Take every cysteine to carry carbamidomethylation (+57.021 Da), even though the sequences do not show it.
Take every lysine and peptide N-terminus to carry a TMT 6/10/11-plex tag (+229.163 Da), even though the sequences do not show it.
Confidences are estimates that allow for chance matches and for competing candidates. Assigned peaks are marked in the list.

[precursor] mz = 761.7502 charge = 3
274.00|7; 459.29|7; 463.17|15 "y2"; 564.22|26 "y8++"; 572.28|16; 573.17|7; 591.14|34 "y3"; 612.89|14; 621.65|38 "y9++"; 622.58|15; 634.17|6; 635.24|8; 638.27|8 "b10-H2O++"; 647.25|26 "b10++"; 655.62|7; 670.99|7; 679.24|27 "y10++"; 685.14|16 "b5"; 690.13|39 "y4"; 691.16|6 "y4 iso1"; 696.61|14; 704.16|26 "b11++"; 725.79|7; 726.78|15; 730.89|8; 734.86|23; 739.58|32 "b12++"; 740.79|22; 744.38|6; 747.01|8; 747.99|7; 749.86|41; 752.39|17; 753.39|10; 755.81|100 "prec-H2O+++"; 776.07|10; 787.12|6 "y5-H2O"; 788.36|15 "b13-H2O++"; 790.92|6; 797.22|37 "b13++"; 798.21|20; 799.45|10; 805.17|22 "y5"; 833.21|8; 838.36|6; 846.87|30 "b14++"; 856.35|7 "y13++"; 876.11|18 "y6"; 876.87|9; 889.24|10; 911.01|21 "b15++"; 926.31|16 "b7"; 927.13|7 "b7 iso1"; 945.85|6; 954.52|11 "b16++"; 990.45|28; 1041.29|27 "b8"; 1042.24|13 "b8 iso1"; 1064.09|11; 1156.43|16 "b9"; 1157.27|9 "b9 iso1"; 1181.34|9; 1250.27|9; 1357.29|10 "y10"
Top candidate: SAALLLQN(+0.98)DHNADVQSK
Estimated confidence: 95%
Modified residues: deamidation on N8
Calculated mass: 2282.2272 Da
Bonds covered: 12 of 16
From protein: Ankyrin-2 (Ank2, Q8C8R3)

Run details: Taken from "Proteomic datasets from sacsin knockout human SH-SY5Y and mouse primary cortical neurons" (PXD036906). Derived from Mus musculus. The proteins were cleaved with trypsin. The spectra were recorded with CID fragmentation. Fragment masses are of low resolution, good to about 0.5 m/z.